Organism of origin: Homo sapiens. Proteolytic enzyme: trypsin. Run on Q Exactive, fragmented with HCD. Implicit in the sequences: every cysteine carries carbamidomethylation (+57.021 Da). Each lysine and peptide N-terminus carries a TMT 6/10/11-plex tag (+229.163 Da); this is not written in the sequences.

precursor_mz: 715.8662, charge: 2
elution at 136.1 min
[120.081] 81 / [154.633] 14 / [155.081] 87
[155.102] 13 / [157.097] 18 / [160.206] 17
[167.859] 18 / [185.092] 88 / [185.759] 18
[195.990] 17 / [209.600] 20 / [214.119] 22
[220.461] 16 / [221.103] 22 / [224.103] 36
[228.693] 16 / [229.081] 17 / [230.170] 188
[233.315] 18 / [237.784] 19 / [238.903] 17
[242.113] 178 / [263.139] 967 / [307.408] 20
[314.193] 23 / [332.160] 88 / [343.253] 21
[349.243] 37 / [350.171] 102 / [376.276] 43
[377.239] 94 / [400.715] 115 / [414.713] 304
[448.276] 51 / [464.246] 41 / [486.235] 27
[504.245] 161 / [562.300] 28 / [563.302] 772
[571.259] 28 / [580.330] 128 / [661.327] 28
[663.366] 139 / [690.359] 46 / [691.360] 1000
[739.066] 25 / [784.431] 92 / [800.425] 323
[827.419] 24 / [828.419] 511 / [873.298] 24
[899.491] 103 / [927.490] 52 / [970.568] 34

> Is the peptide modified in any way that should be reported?
None.

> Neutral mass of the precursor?
1429.718 Da = 2 × (m/z − 1.00728).

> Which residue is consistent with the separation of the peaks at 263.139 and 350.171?
Gap: 87.032 | Match: serine (S) | Residue mass: 87.032

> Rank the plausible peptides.
FADQHVPGSPF (high)

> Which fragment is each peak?
b4 at 691.360 | y2 at 263.139 | b3 at 563.302 | b5 at 828.419 | a5 at 800.425 | b5 2+ at 414.713 | intact tag at 230.170 | internal-PGS at 242.113 | y5 at 504.245 | a4 at 663.366 | a6 at 899.491 | y3 at 350.171 | b1 at 377.239 | internal-SP at 185.092 | y3-H2O at 332.160 | internal-PG at 155.081 | F immonium at 120.081 | b6 at 927.490 | b2 at 448.276 | b6 2+ at 464.246 | a1 at 349.243 | internal-PGS-H2O at 224.103 | y5-H2O at 486.235 | internal-SP-CO at 157.097

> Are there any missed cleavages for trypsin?
It has none.